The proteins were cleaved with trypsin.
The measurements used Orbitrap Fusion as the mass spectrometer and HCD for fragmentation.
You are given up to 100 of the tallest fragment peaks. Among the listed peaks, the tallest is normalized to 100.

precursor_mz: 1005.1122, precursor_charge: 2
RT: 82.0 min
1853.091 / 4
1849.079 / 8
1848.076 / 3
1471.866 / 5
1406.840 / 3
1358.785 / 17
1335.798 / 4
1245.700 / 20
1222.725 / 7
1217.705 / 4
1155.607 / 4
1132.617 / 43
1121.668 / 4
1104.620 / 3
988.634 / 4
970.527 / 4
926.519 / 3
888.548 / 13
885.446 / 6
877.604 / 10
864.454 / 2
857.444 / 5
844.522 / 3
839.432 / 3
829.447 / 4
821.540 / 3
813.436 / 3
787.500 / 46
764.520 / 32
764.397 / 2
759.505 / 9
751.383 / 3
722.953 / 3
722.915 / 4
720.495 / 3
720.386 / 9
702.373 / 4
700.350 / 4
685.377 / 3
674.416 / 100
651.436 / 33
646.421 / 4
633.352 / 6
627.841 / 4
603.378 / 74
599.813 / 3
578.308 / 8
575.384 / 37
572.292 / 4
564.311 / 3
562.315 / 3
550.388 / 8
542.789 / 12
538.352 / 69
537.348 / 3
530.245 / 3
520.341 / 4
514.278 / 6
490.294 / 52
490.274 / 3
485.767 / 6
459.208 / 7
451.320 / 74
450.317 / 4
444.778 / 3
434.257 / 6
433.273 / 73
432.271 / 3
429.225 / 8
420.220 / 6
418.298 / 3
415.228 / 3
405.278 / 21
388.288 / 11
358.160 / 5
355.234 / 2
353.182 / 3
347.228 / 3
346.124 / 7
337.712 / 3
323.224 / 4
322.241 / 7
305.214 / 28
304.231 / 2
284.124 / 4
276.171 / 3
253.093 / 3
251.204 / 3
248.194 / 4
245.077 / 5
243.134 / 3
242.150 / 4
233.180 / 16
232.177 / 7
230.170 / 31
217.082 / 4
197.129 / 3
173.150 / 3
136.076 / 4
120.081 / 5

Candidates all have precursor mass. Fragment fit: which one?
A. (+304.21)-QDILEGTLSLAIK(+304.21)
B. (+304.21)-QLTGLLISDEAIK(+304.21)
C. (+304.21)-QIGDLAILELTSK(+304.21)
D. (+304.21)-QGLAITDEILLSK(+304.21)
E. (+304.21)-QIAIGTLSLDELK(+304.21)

D fits best. Count of matched b and y ions: 2 for A, 2 for B, 7 for C, 19 for D and 6 for E.

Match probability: 0.99
Peaks accounted for:
217.082	internal TD
242.150	internal GLA
243.134	internal EI
245.077	internal DE
305.214	intact tag
346.124	internal TDE
355.234	internal GLAI
358.160	internal DEI
405.278	a1+
433.273	b1+
451.320	y1+
459.208	internal ITDE
490.294	b2+
520.341	y2-H2O+
538.352	y2+
575.384	a3+
603.378	b3+
646.421	a4+
651.436	y3+
674.416	b4+
759.505	a5+
764.520	y4+
787.500	b5+
877.604	y5+
888.548	b6+
988.634	y6-H2O+
1104.620	a8+
1121.668	y7+
1132.617	b8+
1217.705	a9+
1222.725	y8+
1245.700	b9+
1335.798	y9+
1358.785	b10+
1406.840	y10+
1471.866	b11+